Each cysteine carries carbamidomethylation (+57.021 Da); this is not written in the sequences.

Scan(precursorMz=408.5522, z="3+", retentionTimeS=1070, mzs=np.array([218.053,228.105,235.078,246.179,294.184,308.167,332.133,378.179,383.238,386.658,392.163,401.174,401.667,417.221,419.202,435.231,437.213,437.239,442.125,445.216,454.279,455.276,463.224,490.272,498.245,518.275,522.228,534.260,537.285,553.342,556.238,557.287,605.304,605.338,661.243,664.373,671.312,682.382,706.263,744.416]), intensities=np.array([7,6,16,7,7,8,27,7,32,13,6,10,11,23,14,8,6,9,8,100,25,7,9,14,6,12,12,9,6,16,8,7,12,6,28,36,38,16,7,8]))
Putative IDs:
* D[Dehydrated]HPLPEVAHVK, fairly high
Chemical formula: C56H86N16O15
Intensity explained: 57%
Cleavages seen: 7 of 10
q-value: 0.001
Protein match: Cytochrome c oxidase subunit 4 isoform 1, mitochondrial (COX4I1, P13073)
Protein positions: 43-53
Observed mass: 1222.635 Da
Residues the ladder does not order: D1-H2, V7-A8, V10-K11
Peaks accounted for: 246.179 = y2, 383.238 = y3, 553.342 = y5, 682.382 = y6, 235.078 = b2, 332.133 = b3, 445.216 = b4, 671.312 = b6, 664.373 = y6-H2O, 417.221 = a4, 308.167 = int VAH, 437.213 = int EVAH, 437.239 = int PLPE, 534.260 = int PEVAH

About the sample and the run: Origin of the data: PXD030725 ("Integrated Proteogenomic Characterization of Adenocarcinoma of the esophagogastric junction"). Taxonomy: Homo sapiens. Proteomic and phosphoproteomic profiling of esophagogastric junction adenocarcinoma tumors and paired normal adjacent tissues from patients. The design supports tumor versus normal adjacent tissue comparisons and comparison of proteomic subtypes among tumors. Sample conditions: material: esophagogastric junction tissue. enzyme=trypsin. Which instrument? autoflex.